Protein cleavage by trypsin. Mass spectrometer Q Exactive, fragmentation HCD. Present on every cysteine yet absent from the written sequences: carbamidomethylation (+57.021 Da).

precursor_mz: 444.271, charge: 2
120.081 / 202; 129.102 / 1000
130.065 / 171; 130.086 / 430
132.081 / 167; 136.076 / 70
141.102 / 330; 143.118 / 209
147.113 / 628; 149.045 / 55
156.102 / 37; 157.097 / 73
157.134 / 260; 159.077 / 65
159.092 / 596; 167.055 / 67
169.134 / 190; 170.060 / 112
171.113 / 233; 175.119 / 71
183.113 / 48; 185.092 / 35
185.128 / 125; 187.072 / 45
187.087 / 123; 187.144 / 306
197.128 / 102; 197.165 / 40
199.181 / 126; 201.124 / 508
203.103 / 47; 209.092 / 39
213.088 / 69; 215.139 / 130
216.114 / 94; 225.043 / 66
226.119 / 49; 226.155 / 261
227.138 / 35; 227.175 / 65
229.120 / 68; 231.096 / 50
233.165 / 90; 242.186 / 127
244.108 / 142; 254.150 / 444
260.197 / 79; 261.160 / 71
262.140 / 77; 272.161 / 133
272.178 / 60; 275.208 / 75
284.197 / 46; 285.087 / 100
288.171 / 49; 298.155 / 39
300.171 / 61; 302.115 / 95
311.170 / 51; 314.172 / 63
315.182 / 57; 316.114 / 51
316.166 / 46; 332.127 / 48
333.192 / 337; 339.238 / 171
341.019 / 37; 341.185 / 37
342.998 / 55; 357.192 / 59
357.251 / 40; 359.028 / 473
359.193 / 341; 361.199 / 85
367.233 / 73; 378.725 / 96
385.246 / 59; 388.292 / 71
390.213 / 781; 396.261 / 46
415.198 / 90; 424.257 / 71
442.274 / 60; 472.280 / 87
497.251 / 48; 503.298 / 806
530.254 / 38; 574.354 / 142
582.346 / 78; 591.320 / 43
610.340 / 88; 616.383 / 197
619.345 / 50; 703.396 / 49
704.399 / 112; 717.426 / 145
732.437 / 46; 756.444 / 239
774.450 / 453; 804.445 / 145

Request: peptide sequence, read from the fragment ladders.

Precursor (2+) at m/z 444.271: neutral mass 886.527 Da.

y-ion series, C-terminus onward, starting at 19.018 (water plus a proton):
y1 147.113: +128.095 = K
y2 333.192: +186.079 = W
y3 390.213: +57.021 = G
y4 503.298: +113.085 = L/I
y5 616.383: +113.085 = L/I
y6 717.426: +101.043 = T
y7 774.450: +57.024 = G
From: last y ion; to: whole peptide (MH+); difference: 113.08 = L/I

Here is the b series, read from the N-terminus and starting from a proton (1.007):
b2 171.113: +170.106 = perhaps A + V, or G + L/I (order unknown)
b3 272.161: +101.048 = T
b4 385.246: +113.085 = L/I

The spectrum matches LGTIIGWK, whose calculated mass is 886.528 Da. The ladders do not distinguish L from I.

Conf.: 99%
Explained peaks:
147.113 y1
333.192 y2
390.213 y3
503.298 y4
616.383 y5
717.426 y6
774.450 y7
171.113 b2
272.161 b3
385.246 b4
129.102 y1-H2O
130.086 y1-NH3
315.182 y2-H2O
316.166 y2-NH3
756.444 y7-H2O
378.725 y7-H2O(2+)
254.150 b3-H2O
367.233 b4-H2O
143.118 a2
357.251 a4
284.197 int. IIG
357.192 int. IGW
159.092 immonium W